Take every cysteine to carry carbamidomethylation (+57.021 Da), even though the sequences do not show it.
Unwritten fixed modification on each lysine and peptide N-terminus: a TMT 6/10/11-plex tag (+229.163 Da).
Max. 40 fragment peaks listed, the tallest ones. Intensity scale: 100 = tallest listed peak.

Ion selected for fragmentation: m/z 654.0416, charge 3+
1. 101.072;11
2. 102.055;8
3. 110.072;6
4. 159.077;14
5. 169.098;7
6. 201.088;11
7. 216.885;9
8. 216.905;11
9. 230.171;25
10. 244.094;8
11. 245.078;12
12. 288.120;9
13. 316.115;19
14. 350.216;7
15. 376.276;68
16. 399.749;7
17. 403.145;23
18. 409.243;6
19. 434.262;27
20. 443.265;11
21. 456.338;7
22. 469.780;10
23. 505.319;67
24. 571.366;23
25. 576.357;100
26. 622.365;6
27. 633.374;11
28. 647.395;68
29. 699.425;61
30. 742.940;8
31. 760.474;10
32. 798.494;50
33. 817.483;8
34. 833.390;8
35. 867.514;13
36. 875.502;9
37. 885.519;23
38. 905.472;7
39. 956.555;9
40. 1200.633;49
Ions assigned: 376.276 y1 | 505.319 y2 | 576.357 y3 | 647.395 y4 | 760.474 y5 | 875.502 y6 | 456.338 b2 | 571.366 b3 | 699.425 b4 | 798.494 b5 | 885.519 b6 | 956.555 b7 | 1200.633 b9 | 867.514 b6-H2O | 159.077 int SA | 201.088 int AE | 244.094 int DQ | 245.078 int ED | 288.120 int SAE | 316.115 int AED | 403.145 int SAED | 101.072 imm. Q | 102.055 imm. E | 230.171 tag ion
Top candidate: LLDQVSAEDLAAEK [near certain]
Elemental formula: C80[13C]8H148N18[15N]2O29
Monoisotopic mass: 1959.0930 Da
Precursor error: +5.1 ppm
Intensity explained: 82%
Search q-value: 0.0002
Protein match: Biliverdin reductase A (Blvra, P46844)
Taxon: Rattus norvegicus

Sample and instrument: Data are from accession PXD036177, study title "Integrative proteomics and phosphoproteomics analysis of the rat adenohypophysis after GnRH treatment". Organism of origin: Rattus norvegicus. Sample details: material: adenohypophysis; multiplexed conditions: negative control and GnRH (gonadorelin) treated. The proteins had been digested by trypsin. Peptides were fragmented with HCD and the spectra were recorded on Q Exactive HF.